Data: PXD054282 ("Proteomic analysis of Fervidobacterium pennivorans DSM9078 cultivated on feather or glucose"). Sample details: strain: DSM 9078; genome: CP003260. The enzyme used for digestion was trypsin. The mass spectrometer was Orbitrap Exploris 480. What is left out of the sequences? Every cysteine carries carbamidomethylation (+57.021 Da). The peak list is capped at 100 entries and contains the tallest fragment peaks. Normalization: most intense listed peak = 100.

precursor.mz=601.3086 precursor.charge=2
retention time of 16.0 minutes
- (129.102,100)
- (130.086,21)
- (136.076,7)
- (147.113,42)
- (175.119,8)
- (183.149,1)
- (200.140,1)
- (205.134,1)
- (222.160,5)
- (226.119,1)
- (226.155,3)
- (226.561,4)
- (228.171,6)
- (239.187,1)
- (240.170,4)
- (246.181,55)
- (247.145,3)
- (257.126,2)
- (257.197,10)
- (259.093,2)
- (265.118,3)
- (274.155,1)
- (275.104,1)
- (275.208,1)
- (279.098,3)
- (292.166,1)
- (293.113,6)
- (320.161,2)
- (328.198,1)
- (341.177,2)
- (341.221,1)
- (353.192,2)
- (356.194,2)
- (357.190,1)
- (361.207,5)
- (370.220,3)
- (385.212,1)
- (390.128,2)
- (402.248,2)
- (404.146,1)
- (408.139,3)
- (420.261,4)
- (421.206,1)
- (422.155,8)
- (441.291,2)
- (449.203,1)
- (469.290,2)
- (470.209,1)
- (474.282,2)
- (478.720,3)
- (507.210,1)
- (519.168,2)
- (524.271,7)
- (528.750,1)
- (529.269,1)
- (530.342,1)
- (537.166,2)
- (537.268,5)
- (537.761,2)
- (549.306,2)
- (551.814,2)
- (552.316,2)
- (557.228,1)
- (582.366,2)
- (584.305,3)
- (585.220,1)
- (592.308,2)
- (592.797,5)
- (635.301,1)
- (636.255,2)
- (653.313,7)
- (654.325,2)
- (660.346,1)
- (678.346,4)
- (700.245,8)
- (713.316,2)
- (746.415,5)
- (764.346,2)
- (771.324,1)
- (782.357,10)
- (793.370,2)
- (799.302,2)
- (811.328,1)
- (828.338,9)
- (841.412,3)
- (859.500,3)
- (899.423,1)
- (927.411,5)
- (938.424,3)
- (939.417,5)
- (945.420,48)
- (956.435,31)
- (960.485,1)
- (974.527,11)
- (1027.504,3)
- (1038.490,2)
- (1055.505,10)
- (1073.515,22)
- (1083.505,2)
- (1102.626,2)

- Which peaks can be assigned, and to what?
  147.113,y1 +K
246.181,y2 +V
361.207,y3 +D
524.271,y4 +Y
653.313,y5 +E
782.357,y6 +E
945.420,y7 +Y
1073.515,y8 +K
257.197,b2 +KK
420.261,b3 +Y
549.306,b4 +E
678.346,b5 +E
841.412,b6 +Y
421.206,b6(2+)
956.435,b7 +D
478.720,b7(2+)
1055.505,b8 +V
129.102,y1-18
130.086,y1-17
228.171,y2-18
635.301,y5-18
764.346,y6-18
927.411,y7-18
528.750,y8-17(2+)
239.187,b2-18
240.170,b2-17
402.248,b3-18
938.424,b7-18
939.417,b7-17
470.209,b7-17(2+)
1027.504,a8
592.308,precursor-18(2+)
592.797,precursor-17(2+)
259.093,int(EE)
265.118,int(YE-28)
275.104,int(YE-18)
279.098,int(YD)
292.166,int(KY)
293.113,int(YE)
390.128,int(EYD-18)
404.146,int(YEE-18)
408.139,int(EYD)
422.155,int(YEE)
507.210,int(EYDV)
585.220,int(YEEY)
136.076,Imm-Y

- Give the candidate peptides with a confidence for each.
  KKYEEYDVK
Probability: 0.99

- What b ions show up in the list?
  b2, b3, b4, b5, b6, b7 and b8.

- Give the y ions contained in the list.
  y1, y2, y3, y4, y5, y6, y7 and y8.

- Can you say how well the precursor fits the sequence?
  The error is 0.0 ppm, given a calculated m/z of 601.3086.

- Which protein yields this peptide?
  Pyruvate/oxaloacetate carboxyltransferase (Ferpe_2028, H9UEY2), residues 276 to 284.